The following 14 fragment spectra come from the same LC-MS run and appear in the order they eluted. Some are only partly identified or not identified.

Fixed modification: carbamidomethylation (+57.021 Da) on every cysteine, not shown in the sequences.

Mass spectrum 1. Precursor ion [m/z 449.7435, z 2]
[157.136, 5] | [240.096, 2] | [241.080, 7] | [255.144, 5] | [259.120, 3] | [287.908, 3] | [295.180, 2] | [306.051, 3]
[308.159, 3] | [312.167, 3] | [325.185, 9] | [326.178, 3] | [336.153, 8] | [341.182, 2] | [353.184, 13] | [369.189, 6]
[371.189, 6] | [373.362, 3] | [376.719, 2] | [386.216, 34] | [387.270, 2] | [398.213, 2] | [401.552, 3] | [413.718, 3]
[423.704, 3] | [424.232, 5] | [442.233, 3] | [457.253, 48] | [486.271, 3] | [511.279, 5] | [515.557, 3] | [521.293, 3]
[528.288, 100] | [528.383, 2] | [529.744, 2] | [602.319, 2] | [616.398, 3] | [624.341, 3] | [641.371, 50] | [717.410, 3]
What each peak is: 386.216 -> y4, 457.253 -> y5 +A, 528.288 -> y6 +A, 641.371 -> y7 +L, 371.189 -> b3 +EQL, 442.233 -> b4 +A, 255.144 -> y2-NH3, 312.167 -> y3-NH3, 369.189 -> y4-NH3, 624.341 -> y7-NH3, 240.096 -> b2-H2O, 241.080 -> b2-NH3, 353.184 -> b3-H2O
What it could be:
#1 EQLAAGGPR - firm
Elemental formula: C37H63N13O13
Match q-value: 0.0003
From protein: Fibulin 2 (FBLN2, A0AC11DFK7)
Location: 283-291
Measured neutral mass: 897.472 Da

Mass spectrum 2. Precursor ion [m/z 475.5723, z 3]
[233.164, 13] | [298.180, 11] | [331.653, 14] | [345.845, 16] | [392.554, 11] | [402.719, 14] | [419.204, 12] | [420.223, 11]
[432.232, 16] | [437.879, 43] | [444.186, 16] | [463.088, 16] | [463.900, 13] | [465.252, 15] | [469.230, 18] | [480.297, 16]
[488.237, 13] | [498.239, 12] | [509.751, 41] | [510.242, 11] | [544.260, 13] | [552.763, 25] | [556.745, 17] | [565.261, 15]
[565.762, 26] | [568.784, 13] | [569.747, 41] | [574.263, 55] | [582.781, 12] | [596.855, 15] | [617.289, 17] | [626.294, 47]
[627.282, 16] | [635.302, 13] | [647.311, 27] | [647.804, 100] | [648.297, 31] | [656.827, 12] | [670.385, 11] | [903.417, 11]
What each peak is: 432.232 -> y6²⁺, 582.781 -> y9²⁺ +EGD, 437.879 -> y10³⁺ +F, 568.784 -> b9²⁺, 419.204 -> y3-NH3, 509.751 -> y8-NH3²⁺, 574.263 -> y9-NH3²⁺, 647.311 -> y10-H2O²⁺, 647.804 -> y10-NH3²⁺, 617.289 -> b10-NH3²⁺, 233.164 -> a2, 444.186 -> int GDRD
What it could be:
#1 LFEGDRDRFNR - good
Elemental formula: C61H93N21O19
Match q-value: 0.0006
Measured neutral mass: 1423.695 Da

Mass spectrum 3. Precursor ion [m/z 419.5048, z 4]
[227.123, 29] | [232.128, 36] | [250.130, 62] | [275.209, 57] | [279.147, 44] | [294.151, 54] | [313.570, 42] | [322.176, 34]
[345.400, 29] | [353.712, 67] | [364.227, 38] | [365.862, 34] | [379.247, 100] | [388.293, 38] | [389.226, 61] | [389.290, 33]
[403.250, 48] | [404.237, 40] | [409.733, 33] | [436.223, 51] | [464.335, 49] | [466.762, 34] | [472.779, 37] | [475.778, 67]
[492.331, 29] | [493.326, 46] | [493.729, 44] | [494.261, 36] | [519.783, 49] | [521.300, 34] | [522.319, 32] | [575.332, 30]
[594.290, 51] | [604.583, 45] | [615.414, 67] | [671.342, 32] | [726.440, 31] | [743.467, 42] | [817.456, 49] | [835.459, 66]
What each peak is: 275.209 -> y2 +KK, 388.293 -> y3 +I, 615.414 -> y5 +NL, 743.467 -> y6 +Q, 521.300 -> y13³⁺, 379.247 -> b3 +LKH, 492.331 -> b4 +L, 353.712 -> b6²⁺ +VD, 835.459 -> b7 +E, 466.762 -> b8²⁺ +P, 726.440 -> y6-NH3, 817.456 -> b7-H2O, 464.335 -> a4
What it could be:
#1 LKHLVDEPQNLIKK - firm
Elemental formula: C76H131N21O21
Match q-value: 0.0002
Measured neutral mass: 1673.990 Da

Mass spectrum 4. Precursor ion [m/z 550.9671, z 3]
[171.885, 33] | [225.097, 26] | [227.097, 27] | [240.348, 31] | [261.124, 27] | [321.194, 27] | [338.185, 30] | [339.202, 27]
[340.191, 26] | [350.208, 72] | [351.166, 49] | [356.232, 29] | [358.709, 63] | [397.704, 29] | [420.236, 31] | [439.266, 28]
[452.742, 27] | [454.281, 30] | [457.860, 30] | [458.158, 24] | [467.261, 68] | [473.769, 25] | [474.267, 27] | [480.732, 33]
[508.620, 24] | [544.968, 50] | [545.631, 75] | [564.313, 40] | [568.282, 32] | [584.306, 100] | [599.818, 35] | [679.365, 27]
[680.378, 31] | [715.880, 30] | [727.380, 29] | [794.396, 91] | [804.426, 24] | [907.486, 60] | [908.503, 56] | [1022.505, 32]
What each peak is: 679.365 -> y5, 340.191 -> y5²⁺, 794.396 -> y6 +D, 397.704 -> y6²⁺, 907.486 -> y7 +L, 584.306 -> y9²⁺ +PY, 356.232 -> b3 +QKV, 339.202 -> b3-NH3, 467.261 -> b4-NH3, 564.313 -> b5-NH3, 727.380 -> b6-NH3, 420.236 -> b7-H2O²⁺, 544.968 -> parent-H2O³⁺
What it could be:
#1 QKVQPYLDEFQKK - good
Elemental formula: C76H119N19O22
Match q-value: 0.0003
Measured neutral mass: 1649.879 Da

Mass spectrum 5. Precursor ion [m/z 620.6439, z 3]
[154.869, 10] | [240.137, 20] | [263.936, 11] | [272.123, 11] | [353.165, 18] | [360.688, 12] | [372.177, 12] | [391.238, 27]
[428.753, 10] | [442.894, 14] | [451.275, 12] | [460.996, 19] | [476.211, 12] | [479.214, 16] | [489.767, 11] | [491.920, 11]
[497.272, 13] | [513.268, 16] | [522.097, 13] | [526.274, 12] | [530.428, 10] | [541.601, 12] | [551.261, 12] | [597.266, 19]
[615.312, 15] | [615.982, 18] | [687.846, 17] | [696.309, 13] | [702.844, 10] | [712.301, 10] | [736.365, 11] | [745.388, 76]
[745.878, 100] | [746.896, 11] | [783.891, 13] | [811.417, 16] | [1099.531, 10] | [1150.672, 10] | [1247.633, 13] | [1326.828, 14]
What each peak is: 391.238 -> y3 +PFK, 489.767 -> y8²⁺, 745.388 -> y13²⁺, 240.137 -> b2 +[-17.0265]-QK, 597.266 -> b5 +MPE, 712.301 -> b6 +D, 783.891 -> b14²⁺, 687.846 -> y12-H2O²⁺, 736.365 -> y13-H2O²⁺, 353.165 -> b3-H2O, 476.211 -> b9-H2O²⁺
What it could be:
#1 [-17.0265]-QKMPEDGLSEDKKPFK - good
Elemental formula: C82H130N20O27S
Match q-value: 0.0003
Measured neutral mass: 1858.910 Da

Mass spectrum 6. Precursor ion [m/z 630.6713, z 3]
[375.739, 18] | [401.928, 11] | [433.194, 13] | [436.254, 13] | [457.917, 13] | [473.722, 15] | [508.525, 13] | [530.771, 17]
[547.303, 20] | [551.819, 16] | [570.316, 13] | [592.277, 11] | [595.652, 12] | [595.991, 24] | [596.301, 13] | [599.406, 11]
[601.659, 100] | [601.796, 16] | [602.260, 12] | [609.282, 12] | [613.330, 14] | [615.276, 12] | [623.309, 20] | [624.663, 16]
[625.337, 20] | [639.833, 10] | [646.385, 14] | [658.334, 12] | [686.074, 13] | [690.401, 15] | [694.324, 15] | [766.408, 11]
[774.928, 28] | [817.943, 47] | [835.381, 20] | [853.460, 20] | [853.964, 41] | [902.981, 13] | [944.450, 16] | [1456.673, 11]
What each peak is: 639.833 -> y11²⁺, 817.943 -> y14²⁺ +SLR, 853.460 -> y15²⁺ +A, 601.659 -> y16³⁺ +P, 624.663 -> parent-H2O³⁺, 853.964 -> y15²⁺ M+1
What it could be:
#1 SPASLRPKDYEVDATLK - good
Elemental formula: C83H136N22O28
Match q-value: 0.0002
Measured neutral mass: 1888.992 Da

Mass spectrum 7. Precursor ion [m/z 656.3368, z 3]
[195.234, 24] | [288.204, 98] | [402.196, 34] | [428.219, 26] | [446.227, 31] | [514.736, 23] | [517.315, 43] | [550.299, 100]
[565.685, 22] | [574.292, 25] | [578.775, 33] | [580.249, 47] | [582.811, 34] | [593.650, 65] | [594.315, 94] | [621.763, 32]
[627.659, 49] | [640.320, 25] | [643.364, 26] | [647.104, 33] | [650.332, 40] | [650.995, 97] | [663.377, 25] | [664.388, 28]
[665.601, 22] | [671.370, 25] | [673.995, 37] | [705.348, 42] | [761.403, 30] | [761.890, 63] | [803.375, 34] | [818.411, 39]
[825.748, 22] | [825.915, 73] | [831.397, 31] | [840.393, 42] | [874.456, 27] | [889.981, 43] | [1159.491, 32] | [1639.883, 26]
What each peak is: 288.204 -> y2 +LR, 550.299 -> y4 +FD, 663.377 -> y5 +L, 582.811 -> y9²⁺, 640.320 -> y10²⁺ +D, 761.403 -> y12²⁺ +LE, 825.915 -> y13²⁺ +E, 446.227 -> b4, 803.375 -> b7 +LED, 402.196 -> b7²⁺, 840.393 -> b14²⁺, 574.292 -> y9-NH3²⁺, 428.219 -> b4-H2O, 1159.491 -> b10-NH3, 580.249 -> b10-NH3²⁺, 831.397 -> b14-H2O²⁺, 650.332 -> parent-H2O³⁺, 517.315 -> int QKLF
What it could be:
#1 STKELEDMNQKLFDLR - good
Elemental formula: C84H139N23O29S
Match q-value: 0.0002
Measured neutral mass: 1965.989 Da

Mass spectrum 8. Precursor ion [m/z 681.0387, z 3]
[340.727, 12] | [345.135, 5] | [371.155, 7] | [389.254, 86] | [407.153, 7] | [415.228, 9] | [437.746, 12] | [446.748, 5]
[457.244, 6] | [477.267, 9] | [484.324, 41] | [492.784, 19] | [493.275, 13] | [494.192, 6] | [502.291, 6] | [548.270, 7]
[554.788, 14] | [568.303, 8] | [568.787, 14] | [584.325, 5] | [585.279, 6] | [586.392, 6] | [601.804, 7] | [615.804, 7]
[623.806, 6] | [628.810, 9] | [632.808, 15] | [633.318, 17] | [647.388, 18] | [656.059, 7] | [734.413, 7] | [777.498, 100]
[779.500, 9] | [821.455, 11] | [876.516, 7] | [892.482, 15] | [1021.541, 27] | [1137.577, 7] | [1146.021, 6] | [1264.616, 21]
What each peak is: 340.727 -> y6²⁺, 777.498 -> y7 +P, 389.254 -> y7²⁺, 484.324 -> b4, 647.388 -> b5 +Y, 734.413 -> b6 +S, 821.455 -> b7 +S, 892.482 -> b8 +A, 446.748 -> b8²⁺, 1021.541 -> b9 +E, 1264.616 -> b11 +NE, 632.808 -> b11²⁺, 437.746 -> b8-H2O²⁺, 623.806 -> b11-H2O²⁺
What it could be:
#1 LRTLYSSAENEPPVPLVR - good
Elemental formula: C91H149N25O28
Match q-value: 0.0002
From protein: Carbonic anhydrase (CA3, A0A6P3YN32)
Location: 225-242
Measured neutral mass: 2040.094 Da

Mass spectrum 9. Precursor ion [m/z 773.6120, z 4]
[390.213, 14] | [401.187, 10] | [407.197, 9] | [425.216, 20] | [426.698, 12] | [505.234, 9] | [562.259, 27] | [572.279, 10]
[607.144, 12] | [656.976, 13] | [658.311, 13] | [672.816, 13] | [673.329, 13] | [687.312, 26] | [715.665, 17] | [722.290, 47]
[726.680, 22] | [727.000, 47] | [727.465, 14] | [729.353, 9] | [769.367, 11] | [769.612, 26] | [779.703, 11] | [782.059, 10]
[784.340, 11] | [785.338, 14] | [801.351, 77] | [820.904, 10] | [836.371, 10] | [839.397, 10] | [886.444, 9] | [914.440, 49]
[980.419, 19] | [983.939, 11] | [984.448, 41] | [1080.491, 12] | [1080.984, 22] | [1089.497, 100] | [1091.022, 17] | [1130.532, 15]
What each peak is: 390.213 -> y3 +NTR, 505.234 -> y4 +D, 562.259 -> y5 +G, 722.290 -> y6 +C, 983.939 -> y16²⁺, 1089.497 -> y18²⁺ +PN, 726.680 -> y18³⁺, 425.216 -> b4, 572.279 -> b5 +F, 687.312 -> b6 +D, 801.351 -> b7 +N, 401.187 -> b7²⁺, 914.440 -> b8 +L, 1080.491 -> y18-H2O²⁺, 1080.984 -> y18-NH3²⁺, 407.197 -> b4-H2O, 784.340 -> b7-NH3, 886.444 -> a8, 769.367 -> parent-NH3⁴⁺, 769.612 -> parent-NH3⁴⁺ M+1
What it could be:
#1 HSTVFDNLPNPDDRKDYELLCGDNTR - good
Elemental formula: C130H199N39O47S
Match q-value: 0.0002
Measured neutral mass: 3090.419 Da

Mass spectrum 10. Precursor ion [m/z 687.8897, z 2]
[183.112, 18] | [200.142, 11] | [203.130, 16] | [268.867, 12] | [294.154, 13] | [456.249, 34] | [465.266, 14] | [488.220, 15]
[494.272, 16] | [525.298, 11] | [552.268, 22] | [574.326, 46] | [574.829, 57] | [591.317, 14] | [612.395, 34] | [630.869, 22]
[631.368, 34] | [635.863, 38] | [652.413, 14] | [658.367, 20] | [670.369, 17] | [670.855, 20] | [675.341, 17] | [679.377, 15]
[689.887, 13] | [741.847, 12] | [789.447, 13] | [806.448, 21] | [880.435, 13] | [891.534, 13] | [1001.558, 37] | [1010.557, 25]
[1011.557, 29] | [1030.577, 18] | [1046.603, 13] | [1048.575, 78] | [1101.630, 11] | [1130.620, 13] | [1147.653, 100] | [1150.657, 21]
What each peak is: 806.448 -> y7, 1048.575 -> y9 +EI, 1147.653 -> y10 +V, 574.326 -> y10²⁺, 630.869 -> y11²⁺ +I, 456.249 -> b4, 1010.557 -> b9, 1030.577 -> y9-H2O, 1130.620 -> y10-NH3, 200.142 -> a2, 679.377 -> parent-NH3²⁺, 574.829 -> y10²⁺ M+1, 631.368 -> y11²⁺ M+1, 1011.557 -> b9 M+1
What it could be:
#1 NIVEILRGDFAK - firm
Elemental formula: C62H103N17O18
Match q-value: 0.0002
Measured neutral mass: 1373.765 Da

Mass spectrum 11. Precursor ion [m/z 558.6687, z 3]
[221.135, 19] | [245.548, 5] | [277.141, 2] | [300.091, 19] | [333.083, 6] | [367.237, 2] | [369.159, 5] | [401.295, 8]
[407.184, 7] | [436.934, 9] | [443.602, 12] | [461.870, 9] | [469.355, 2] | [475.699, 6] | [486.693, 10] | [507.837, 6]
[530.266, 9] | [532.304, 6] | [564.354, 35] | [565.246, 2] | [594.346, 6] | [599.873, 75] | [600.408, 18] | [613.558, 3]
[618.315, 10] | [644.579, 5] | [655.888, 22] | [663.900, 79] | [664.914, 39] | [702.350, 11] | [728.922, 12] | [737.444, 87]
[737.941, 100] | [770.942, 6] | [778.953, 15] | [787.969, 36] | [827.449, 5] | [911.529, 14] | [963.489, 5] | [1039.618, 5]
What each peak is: 401.295 -> y3 +LIR, 564.354 -> y9²⁺, 599.873 -> y10²⁺ +A, 663.900 -> y11²⁺ +Q, 737.444 -> y12²⁺ +F, 787.969 -> y13²⁺ +T, 728.922 -> y12-NH3²⁺, 778.953 -> y13-H2O²⁺, 530.266 -> b5-NH3, 737.941 -> y12²⁺ M+1
What it could be:
#1 VTFQANRPFLVLIR - good
Elemental formula: C79H128N22O18
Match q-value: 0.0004
Measured neutral mass: 1672.984 Da

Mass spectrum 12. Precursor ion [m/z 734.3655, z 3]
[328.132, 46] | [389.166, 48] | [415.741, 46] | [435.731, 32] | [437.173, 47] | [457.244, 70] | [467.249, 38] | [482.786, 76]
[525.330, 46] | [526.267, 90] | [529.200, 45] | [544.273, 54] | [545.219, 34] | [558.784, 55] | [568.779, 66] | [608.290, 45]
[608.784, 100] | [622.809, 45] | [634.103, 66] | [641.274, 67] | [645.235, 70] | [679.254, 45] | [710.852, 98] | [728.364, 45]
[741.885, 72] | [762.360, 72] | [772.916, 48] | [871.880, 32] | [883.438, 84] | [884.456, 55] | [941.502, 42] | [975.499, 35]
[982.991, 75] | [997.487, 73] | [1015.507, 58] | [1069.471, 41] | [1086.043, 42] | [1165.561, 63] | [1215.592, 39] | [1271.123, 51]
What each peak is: 1215.592 -> y10, 608.290 -> y10²⁺, 545.219 -> b5, 762.360 -> b13²⁺, 526.267 -> y9-NH3²⁺, 884.456 -> y15-NH3²⁺, 641.274 -> b6-NH3, 728.364 -> parent-H2O³⁺
What it could be:
#1 ATDEQLKTVM[+15.9949]ENFVAFVDK - tentative
Measured neutral mass: 2200.075 Da

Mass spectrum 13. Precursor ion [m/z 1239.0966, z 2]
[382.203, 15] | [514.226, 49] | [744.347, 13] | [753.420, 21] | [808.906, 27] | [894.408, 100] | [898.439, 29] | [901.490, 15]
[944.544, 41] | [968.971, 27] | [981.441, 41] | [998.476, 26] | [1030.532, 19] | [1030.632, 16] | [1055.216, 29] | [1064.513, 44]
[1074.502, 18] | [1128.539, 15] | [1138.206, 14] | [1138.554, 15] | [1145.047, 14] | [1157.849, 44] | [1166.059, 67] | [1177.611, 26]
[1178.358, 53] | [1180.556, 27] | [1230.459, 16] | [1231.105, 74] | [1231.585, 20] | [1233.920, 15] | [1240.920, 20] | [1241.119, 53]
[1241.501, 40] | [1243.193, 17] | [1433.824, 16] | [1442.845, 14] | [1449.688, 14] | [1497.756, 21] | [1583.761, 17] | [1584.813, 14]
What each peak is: 514.226 -> y4, 894.408 -> y7 +PPW, 981.441 -> y8 +S, 1583.761 -> b13, 1166.059 -> b19²⁺, 753.420 -> b6-H2O, 1128.539 -> b18-H2O²⁺
What it could be:
#1 LKTIWEEEPIPCSPPWYFGQ - tentative
Measured neutral mass: 2476.179 Da

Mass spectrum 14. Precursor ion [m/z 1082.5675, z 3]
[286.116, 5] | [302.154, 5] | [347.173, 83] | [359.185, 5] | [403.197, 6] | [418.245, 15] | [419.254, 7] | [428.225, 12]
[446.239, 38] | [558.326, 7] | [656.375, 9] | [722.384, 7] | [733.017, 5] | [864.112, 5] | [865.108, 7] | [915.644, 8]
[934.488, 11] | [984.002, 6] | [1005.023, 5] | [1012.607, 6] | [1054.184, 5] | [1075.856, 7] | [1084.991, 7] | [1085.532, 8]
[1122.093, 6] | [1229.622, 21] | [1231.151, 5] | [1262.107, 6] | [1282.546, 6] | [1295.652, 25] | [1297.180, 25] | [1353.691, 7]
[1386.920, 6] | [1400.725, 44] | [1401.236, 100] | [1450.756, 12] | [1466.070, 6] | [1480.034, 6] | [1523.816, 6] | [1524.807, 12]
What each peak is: 1295.652 -> y25²⁺, 1400.725 -> y27²⁺ +PL, 1523.816 -> y29²⁺ +FV, 347.173 -> b3 +AQF, 446.239 -> b4 +V, 656.375 -> b6 +PL, 428.225 -> b4-H2O, 418.245 -> a4, 1401.236 -> y27²⁺ M+1
What it could be:
#1 AQFVPLPGSVSVEFAVAATDCIAKEVVDPTK - tentative
Measured neutral mass: 3244.681 Da

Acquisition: Organism(s): Ovis aries. Protein digestion was performed with trypsin. MS/MS acquired on timsTOF Pro.